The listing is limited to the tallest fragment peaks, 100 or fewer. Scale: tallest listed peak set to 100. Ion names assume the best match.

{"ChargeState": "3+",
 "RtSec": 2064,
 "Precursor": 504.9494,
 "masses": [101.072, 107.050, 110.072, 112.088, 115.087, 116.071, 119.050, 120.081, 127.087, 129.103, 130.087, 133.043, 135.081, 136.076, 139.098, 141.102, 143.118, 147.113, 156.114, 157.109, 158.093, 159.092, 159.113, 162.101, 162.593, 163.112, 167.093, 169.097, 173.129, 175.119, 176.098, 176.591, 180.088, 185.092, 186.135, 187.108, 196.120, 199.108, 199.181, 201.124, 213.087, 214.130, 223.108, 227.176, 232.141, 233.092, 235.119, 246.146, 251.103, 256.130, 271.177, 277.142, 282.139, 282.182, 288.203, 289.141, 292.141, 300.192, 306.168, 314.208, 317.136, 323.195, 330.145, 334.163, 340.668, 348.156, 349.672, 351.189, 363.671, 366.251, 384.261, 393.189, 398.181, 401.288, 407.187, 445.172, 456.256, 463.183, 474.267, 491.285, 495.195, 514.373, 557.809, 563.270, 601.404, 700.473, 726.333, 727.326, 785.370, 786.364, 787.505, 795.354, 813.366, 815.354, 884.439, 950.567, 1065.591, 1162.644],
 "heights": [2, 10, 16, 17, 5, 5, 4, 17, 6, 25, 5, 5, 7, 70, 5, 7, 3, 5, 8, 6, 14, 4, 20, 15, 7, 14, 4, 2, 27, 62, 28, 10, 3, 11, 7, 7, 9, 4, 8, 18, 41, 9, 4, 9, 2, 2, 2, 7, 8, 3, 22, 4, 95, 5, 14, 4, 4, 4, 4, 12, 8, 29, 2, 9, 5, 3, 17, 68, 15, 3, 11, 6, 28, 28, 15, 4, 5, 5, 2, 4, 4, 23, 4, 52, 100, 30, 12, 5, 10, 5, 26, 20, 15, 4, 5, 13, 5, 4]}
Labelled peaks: H immonium 110.072, R-NH3 immonium 112.088, Y immonium 136.076, y1-H2O 157.109, y1-NH3 158.093, int. SV-CO 159.113, b2-H2O 2+ 167.093, int. SV-H2O 169.097, int. SL-CO 173.129, y1 175.119, b2 2+ 176.098, int. PD-CO 185.092, a1 186.135, int. SV 187.108, int. LL-CO 199.181, int. SL 201.124, int. PD 213.087, b1 214.130, int. YS-CO 223.108, int. LL 227.176, int. YS-H2O 233.092, int. HP 235.119, int. YS 251.103, y2-NH3 271.177, b4 2+ 282.139, int. VSL-H2O 282.182, y2 288.203, int. VSL 300.192, int. SLL 314.208, a2 323.195, b2-NH3 334.163, b2 351.189, b5 2+ 363.671, y3-NH3 384.261, b6-H2O 2+ 398.181, y3 401.288, b6 2+ 407.187, int. PDYS 463.183, y4 514.373, b4 563.270, y5 601.404, y6 700.473, b5 726.333, a6 785.370, y7 787.505, b6-H2O 795.354, b6 813.366, y8 950.567, y9 1065.591, y10 1162.644
Putative peptide: [+57.0215]-RHPDYSVSLLLR (prob. 85%)
Mods: carbamidomethylation on the N-terminus
Theoretical neutral mass: 1511.8209 Da
Error: +3.6 ppm
Explained intensity: 78%
Source protein: Albumin (ALB, P35747)
Order not shown by the fragments: none

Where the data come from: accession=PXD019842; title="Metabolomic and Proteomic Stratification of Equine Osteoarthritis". Organism: Equus caballus. Sample details: material: synovial fluid; extract: native (no depletion). For digestion, trypsin was used. Instrument for these spectra: Q Exactive.